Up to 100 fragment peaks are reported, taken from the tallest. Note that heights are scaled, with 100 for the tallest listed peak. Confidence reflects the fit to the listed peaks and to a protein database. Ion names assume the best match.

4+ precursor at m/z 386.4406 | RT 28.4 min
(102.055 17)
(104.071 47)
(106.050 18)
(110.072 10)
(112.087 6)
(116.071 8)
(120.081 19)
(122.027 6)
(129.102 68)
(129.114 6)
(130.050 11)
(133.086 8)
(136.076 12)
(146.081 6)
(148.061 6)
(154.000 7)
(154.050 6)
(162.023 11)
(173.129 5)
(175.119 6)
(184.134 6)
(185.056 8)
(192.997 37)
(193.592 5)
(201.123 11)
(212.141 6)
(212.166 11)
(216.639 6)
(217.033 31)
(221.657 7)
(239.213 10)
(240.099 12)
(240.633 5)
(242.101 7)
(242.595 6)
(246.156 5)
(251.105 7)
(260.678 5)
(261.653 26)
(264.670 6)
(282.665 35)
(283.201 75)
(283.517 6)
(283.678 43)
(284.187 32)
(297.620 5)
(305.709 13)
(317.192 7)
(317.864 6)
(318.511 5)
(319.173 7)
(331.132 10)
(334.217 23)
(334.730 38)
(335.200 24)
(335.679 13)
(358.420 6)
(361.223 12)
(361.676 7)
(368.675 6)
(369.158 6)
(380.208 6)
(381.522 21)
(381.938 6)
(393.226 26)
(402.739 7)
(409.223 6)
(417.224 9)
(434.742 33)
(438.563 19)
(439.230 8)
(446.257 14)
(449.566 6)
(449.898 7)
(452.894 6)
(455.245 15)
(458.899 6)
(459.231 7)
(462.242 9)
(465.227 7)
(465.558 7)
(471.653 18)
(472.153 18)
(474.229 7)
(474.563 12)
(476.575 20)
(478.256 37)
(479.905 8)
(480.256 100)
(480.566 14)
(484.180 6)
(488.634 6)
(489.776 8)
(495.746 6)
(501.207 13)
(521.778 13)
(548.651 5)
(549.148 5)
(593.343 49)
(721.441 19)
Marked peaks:
112.09 immonium R-17
120.08 immonium F
129.11 immonium R
193.59 b(3)^2
240.63 y(4)^2
242.10 b(4)-18^2
242.60 b(4)-17^2
246.16 y(2)
251.11 b(4)^2
319.17 y(8)^3
361.22 y(6)^2
369.16 b(3)-17
381.94 precursor-18^4
393.23 y(3)
402.74 y(7)-64^2
434.74 y(7)^2
438.56 y(11)^3
446.26 y(8)-64^2
462.24 y(4)-18
476.58 y(12)^3
478.26 y(8)^2
480.26 y(4)
484.18 b(4)-17
489.78 y(9)-64^2
501.21 b(4)
521.78 y(9)^2
593.34 y(5)
721.44 y(6)
Candidate sequences:
  DNRDSSM[Oxidation]KLSFRA [99%]
Chemical formula: C62H103N21O23S
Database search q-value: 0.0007
Protein: Chromogranin-A (CHGA, P10645)
Protein positions: 366-378
Neutral mass: 1541.733 Da

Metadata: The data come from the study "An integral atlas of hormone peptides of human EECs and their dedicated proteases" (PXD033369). Species of origin: Homo sapiens. Sample conditions: genotype: wild type. The peptides went into the measurement without being digested by a protease. Recorded on Orbitrap Exploris 480.